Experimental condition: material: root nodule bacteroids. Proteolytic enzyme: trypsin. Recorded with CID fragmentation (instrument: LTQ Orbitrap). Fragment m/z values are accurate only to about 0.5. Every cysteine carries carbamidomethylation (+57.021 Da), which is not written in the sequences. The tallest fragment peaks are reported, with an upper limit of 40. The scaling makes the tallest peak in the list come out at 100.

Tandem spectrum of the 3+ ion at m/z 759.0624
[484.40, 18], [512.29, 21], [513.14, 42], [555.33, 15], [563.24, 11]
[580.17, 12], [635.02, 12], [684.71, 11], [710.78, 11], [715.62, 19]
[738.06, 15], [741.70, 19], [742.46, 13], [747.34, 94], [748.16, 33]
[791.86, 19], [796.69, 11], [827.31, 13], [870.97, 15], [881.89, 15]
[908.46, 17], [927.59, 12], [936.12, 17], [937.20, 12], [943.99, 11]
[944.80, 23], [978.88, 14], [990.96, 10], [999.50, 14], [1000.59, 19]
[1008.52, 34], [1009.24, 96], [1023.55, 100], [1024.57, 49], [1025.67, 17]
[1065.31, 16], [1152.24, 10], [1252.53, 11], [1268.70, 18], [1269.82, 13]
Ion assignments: 1023.55 = y9, 1024.57 = y9+i, 1008.52 = y19^2, 512.29 = y9^2, 715.62 = y20^3, 791.86 = y15^2, 484.40 = y4, 1268.70 = y12, 908.46 = b8, 1065.31 = b20^2, 555.33 = y5, 999.50 = y19-H2O^2, 1269.82 = y12+i, 827.31 = y16^2, 635.02 = y12^2, 684.71 = y13^2, 943.99 = y18^2, 1252.53 = b12, 563.24 = y10^2
Ranking:
1) MKEFSATIVGSTPEELATHVK (prob. 0.99)
Calculated mass: 2274.1566 Da
Error: +3.9 ppm
Bond coverage: 12 of 20
Residues the ladder does not order: F4-S5, T7-I8, G10-S11, P13-L16, T18-V20